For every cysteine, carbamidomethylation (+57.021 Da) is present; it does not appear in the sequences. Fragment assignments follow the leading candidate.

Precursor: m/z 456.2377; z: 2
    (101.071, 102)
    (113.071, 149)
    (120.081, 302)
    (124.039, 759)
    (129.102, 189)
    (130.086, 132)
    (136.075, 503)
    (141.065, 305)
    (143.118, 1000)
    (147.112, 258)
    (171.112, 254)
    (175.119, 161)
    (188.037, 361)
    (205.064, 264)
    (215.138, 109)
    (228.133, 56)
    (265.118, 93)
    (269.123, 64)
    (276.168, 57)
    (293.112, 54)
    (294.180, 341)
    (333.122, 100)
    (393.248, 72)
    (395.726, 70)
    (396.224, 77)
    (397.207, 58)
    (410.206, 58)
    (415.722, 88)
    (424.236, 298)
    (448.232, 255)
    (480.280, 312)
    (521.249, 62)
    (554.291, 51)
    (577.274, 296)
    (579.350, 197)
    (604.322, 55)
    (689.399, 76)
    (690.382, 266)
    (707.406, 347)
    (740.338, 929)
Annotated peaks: y1 = 147.112; y2 = 294.180; y3 = 393.248; y4 = 480.280; y5 = 579.350; y6 = 707.406; b2 = 205.064; b3 = 333.122; y1-18 = 129.102; y1-17 = 130.086; y2-18 = 276.168; y6-18 = 689.399; y6-17 = 690.382; b2-64 = 141.065; b3-64 = 269.123; b6-64 = 554.291; p-64^2 = 424.236; imm(Q) = 101.071; imm(F) = 120.081
Peptide: GM[Oxidation]QVSVFK
ID confidence: 99%
Close rivals: nothing close
PTMs: oxidation on M2 | Formula: C40H66N10O12S | Calculated mass: 910.4582 Da | Share of listed intensity explained: 41% | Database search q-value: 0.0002 | Stretches of unproven order: G1-M2

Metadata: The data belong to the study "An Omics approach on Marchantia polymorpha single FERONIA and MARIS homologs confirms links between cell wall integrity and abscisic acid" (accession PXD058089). The sample originates from Marchantia polymorpha. Conditions of this sample: run type: fraction series; material: thallus with rhizoids; pooled conditions: Tak-1, Tak-2, Mpfer-1, Mpmri-1; extract: strong cation exchange fractionation; fraction: SCX fraction 6. The protein sample was treated with trypsin for digestion. MS2 spectra: HCD, acquired on Q Exactive Plus.